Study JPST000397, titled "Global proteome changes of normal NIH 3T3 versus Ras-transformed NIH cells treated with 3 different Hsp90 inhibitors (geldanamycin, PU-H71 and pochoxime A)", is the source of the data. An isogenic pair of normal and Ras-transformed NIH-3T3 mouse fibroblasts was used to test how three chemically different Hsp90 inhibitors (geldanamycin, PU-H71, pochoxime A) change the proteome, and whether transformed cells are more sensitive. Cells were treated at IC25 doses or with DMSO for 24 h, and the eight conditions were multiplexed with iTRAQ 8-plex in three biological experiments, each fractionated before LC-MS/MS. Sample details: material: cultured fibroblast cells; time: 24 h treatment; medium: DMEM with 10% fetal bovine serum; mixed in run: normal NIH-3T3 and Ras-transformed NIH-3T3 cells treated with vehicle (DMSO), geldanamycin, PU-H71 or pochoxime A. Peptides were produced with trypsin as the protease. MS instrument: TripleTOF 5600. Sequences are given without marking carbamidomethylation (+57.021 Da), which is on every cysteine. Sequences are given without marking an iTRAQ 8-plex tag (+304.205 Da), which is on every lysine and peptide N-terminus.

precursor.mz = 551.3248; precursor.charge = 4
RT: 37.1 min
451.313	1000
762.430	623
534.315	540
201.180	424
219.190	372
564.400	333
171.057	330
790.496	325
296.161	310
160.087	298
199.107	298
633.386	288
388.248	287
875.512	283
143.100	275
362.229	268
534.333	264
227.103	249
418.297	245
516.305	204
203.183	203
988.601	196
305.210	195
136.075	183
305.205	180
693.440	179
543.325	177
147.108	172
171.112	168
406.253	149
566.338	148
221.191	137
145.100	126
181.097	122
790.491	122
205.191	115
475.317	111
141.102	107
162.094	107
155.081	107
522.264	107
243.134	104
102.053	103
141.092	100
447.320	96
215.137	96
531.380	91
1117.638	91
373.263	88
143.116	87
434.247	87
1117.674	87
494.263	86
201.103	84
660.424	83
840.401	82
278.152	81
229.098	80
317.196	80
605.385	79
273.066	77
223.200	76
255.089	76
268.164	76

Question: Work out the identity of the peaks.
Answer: 451.313 is y1 +K | 564.400 is y2 +L | 693.440 is y3 +E | 790.496 is y4 +P | 543.325 is y7²⁺ +PPT | 406.253 is b1 +T | 534.315 is b2 +Q | 633.386 is b3 +V | 762.430 is b4 +E | 875.512 is b5 +L | 988.601 is b6 +L | 1117.638 is b7 +E | 516.305 is b2-H2O | 605.385 is a3 | 296.161 is int PPT | 102.053 is E immonium | 305.210 is whole tag

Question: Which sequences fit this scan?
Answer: TQVELLEPPTPELK (prob. 99%)